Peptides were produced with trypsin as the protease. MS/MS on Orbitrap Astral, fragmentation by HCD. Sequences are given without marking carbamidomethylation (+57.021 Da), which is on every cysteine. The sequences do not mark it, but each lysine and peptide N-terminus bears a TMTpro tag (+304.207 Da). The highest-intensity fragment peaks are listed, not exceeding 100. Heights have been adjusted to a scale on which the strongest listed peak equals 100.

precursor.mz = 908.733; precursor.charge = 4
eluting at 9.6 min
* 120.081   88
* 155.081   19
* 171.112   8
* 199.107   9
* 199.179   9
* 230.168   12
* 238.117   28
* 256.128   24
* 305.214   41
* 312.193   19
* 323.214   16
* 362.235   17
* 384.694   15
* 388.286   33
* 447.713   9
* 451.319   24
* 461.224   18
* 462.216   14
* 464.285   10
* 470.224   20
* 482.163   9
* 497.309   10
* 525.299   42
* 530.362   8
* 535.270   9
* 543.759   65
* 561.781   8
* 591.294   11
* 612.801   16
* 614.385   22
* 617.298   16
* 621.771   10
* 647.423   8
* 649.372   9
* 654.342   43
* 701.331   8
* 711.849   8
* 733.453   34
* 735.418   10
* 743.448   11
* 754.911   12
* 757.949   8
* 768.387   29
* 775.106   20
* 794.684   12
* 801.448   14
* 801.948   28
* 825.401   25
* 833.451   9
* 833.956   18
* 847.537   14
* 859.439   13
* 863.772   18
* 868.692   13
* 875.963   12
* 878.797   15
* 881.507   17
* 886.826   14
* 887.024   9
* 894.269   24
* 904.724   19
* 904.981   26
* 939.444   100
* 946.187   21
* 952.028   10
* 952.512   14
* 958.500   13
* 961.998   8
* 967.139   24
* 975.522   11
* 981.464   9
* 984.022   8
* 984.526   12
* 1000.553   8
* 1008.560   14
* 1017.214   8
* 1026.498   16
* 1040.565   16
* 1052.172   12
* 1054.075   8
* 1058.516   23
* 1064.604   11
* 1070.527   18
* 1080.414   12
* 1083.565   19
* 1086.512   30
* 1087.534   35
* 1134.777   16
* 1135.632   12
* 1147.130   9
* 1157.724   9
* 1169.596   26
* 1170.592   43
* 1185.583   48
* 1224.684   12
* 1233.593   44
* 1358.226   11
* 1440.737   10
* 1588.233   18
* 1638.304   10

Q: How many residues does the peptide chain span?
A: Length: 24 residues.

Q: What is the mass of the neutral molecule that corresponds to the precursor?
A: 3630.903 Da, calculated as (m/z − 1.00728) × 4.

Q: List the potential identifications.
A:
1. GYENGNFVGPTIISNVKPNM(ox)TCYK - high, 99%

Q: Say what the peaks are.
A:
120.081 imm(F)
238.117 int. GPT-H2O
256.128 int. GPT
305.214 intact tag
312.193 int. PTI
362.235 b1
451.319 y1
497.309 a2
525.299 b2
614.385 y2
617.298 y7²⁺
654.342 b3
733.453 int. SNVK
768.387 b4
801.448 y8-CH4SO²⁺
825.401 b5
833.451 y8²⁺
833.956 y8²⁺ M+1
939.444 b6
958.500 y5-CH4SO
1058.516 a7
1086.512 b7
1147.130 y14²⁺
1169.596 y7-CH4SO
1185.583 b8
1233.593 y7

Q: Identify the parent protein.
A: Methylmalonate-semialdehyde/malonate-semialdehyde dehydrogenase [acylating], mitochondrial (ALDH6A1, Q02252), residues 392 to 415.